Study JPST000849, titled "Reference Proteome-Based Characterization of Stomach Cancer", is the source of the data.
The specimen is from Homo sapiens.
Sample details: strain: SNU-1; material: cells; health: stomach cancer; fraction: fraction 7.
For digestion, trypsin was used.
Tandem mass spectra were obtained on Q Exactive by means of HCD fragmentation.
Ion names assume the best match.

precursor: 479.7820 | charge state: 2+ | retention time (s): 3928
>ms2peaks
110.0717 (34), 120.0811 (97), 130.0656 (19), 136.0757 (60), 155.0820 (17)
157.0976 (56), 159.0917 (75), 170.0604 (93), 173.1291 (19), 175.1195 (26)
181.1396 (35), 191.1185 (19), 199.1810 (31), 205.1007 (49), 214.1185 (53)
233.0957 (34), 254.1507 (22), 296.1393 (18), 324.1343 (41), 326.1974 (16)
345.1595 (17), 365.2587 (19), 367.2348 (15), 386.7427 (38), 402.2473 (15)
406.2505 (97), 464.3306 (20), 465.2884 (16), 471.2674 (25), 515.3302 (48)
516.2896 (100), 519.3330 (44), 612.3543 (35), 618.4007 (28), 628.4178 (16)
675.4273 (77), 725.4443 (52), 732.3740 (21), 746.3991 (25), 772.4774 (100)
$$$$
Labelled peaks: 181.1396 y1+, 406.2505 y4+, 519.3330 y5+, 618.4007 y6+, 675.4273 y7+, 772.4774 y8+, 386.7427 y8++, 471.2674 precursor-NH3++, 254.1507 internal-PGV, 367.2348 internal-PGVL, 159.0917 Imm-W
Peptide matches: {"WPGVLPAGR[Label:13C(6)]": 0.99}
Modifications: a heavy SILAC label on R9 | Chemical formula: C39[13C]6H69N13O10 | Calculated monoisotopic mass: 957.5492 Da | Precursor mass error: +0.3 ppm | Explained intensity: 34% | Cleavages seen: 6 of 8 | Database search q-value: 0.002 | Precursor neutral mass: 957.549 Da | Stretches of unproven order: P6-G8